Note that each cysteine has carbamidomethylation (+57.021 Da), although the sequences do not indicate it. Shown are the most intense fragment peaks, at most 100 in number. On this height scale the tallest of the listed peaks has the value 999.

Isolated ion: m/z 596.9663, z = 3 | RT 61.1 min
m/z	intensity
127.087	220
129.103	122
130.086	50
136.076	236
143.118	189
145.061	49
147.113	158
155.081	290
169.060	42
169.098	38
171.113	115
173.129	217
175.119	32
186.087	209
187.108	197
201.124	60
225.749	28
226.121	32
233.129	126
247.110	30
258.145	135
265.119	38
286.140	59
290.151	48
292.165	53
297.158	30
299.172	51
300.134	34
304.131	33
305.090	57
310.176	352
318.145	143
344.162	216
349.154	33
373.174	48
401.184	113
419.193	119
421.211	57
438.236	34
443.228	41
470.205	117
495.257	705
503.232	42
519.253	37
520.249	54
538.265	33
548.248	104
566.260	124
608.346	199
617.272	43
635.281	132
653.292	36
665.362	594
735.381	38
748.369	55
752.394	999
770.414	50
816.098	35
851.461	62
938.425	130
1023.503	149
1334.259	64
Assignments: [(147.113, "y1 +K"), (310.176, "y2 +Y"), (438.236, "y3 +Q"), (495.257, "y4 +G"), (608.346, "y5 +L"), (665.362, "y6 +G"), (752.394, "y7 +S"), (851.461, "y8 +V"), (1023.503, "y10 +GD"), (155.081, "b2 +GP"), (318.145, "b3 +Y"), (419.193, "b4 +T"), (566.260, "b5 +F"), (653.292, "b6 +S"), (938.425, "b9 +IGD"), (129.103, "y1-H2O"), (130.086, "y1-NH3"), (292.165, "y2-H2O"), (421.211, "y3-NH3"), (300.134, "b3-H2O"), (401.184, "b4-H2O"), (548.248, "b5-H2O"), (635.281, "b6-H2O"), (748.369, "b7-H2O"), (127.087, "a2"), (290.151, "a3"), (538.265, "a5"), (143.118, "IG-CO internal"), (145.061, "SG internal"), (169.098, "VS-H2O internal"), (171.113, "IG internal"), (173.129, "SI-CO internal"), (186.087, "GQ internal"), (187.108, "VS internal"), (201.124, "SI internal"), (247.110, "YT-H2O internal"), (258.145, "SIG internal"), (265.119, "YT internal"), (286.140, "IGD internal"), (299.172, "LGQ internal"), (349.154, "GQY internal"), (373.174, "SIGD internal"), (136.076, "imm. Y")]
Proposed peptide: GPYTFSIGDVSGLGQYK (99%)
Modified residues: none; Molecular formula: C82H121N19O26; Cleavages seen: 14 of 16; Taxon: Sordaria macrospora; Measured neutral mass: 1787.877 Da; Residues whose order the peaks leave open: G1-P2, G8-D9

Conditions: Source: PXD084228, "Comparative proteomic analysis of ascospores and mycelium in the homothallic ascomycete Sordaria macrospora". The sample comes from Sordaria macrospora. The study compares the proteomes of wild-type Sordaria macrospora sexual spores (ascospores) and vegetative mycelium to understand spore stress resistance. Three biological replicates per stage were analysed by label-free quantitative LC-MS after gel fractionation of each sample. Experimental condition: genotype: wild type; medium: SWG medium. Enzyme: trypsin. Spectra were recorded on Q Exactive HF using HCD fragmentation.